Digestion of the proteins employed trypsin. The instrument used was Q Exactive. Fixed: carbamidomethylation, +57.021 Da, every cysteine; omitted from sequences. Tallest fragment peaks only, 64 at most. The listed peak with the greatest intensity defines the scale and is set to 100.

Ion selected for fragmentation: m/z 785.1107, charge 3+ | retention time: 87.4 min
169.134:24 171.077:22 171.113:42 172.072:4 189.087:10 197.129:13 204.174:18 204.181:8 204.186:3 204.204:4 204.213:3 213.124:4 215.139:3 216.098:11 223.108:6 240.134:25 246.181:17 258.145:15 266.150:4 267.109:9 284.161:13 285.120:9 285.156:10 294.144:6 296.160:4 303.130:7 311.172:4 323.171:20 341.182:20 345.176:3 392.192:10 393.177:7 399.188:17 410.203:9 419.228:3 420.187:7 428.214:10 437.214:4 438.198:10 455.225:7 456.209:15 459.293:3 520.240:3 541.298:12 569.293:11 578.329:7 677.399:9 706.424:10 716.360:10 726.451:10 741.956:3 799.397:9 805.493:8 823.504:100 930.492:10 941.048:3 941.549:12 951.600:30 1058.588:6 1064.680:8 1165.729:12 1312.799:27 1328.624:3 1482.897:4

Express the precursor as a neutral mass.
2352.310 Da, found by subtracting 1.00728 from the m/z and multiplying the difference by 3.

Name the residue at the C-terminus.
Lysine, symbol K.

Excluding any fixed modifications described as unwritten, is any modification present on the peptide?
No, there is none to report.

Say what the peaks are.
mz,ion
246.181,y2 +VK
459.293,y4 +NV
726.451,y7 +PGL
823.504,y8 +P
951.600,y9 +K
1064.680,y10 +I
1165.729,y11 +T
1312.799,y12 +F
1482.897,y14 +GI
741.956,y14++
941.048,y18++
171.113,b2 +GL
258.145,b3 +S
240.134,b3-H2O
341.182,b4-H2O
455.225,b5-H2O
456.209,b5-NH3
169.134,int(PV-CO)
171.077,int(ST-H2O)
189.087,int(ST)
197.129,int(PV)
215.139,int(TI)
216.098,int(TN)
266.150,int(PVS-H2O)
284.161,int(PVS)
285.120,int(STN-H2O)
285.156,int(GLN)
303.130,int(STN)
311.172,int(NPV)
399.188,int(PVSD)
419.228,int(GIFT)
569.293,int(PVSDGI)
578.329,int(PPGLNV)

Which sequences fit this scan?
GLSTNPVSDGIFTIKPPGLNVVK
How sure: 0.99

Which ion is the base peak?
The peak at m/z 823.504 is the ion y8, which here means the last 8 residues (PPGLNVVK), charge 1+.

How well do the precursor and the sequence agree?
+2.1 ppm, based on a calculated m/z of 785.1090.

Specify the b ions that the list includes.
b2 and b3.

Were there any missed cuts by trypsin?
Missed cleavages: none.